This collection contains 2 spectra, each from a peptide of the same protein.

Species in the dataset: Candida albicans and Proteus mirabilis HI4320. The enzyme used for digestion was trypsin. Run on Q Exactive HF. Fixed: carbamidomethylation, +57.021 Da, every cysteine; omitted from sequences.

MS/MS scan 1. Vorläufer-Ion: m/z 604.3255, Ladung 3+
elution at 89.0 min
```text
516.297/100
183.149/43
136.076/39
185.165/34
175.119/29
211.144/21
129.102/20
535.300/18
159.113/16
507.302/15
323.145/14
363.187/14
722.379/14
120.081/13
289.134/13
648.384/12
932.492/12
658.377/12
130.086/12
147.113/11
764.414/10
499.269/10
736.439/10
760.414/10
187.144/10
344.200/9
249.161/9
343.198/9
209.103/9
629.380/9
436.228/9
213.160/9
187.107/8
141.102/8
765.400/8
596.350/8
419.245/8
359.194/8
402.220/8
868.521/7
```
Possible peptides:
1. IVNAHIYENQLPLMR	99%
Ions assigned:
y1	175.119
y3	419.245
y4	516.297
y5	629.380
b2	213.160
b5	535.300
b6	648.384
y2-17	289.134
y3-17	402.220
y4-17	499.269
a2	185.165
a5	507.302
internal LP-28	183.149
internal AH	209.103
internal LP	211.144
internal NAH	323.145
internal NAHI	436.228
immonium Y	136.076

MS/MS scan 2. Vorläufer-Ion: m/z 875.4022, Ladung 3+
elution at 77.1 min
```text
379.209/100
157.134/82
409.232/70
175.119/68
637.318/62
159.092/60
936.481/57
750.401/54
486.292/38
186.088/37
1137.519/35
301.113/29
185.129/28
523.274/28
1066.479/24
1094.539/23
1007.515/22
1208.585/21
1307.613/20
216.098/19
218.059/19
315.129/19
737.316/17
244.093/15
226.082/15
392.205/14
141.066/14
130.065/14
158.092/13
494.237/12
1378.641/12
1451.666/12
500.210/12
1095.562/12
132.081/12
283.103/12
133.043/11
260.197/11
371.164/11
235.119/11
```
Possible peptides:
1. AIGCNTWNANANENSAWLNNPHR	99%
Ions assigned:
y1	175.119
y3	409.232
y4	523.274
y5	637.318
y6	750.401
y7	936.481
y8	1007.515
y9	1094.539
y10	1208.585
y12	1451.666
b2	185.129
y1-17	158.092
y3-17	392.205
a2	157.134
internal NA	186.088
internal NT	216.098
internal GC	218.059
internal NE-18	226.082
internal PH	235.119
internal NE	244.093
internal ANE	315.129
immonium C(cam)	133.043
immonium W	159.092

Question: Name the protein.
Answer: Thymidylate synthase (thyA, B4F2G6, Proteus mirabilis).

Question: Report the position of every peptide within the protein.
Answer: AIGCNTWNANANENSAWLNNPHR (76-98), IVNAHIYENQLPLMR (217-231).

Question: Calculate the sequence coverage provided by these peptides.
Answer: The coverage comes to 38 of 283 residues, or 13%.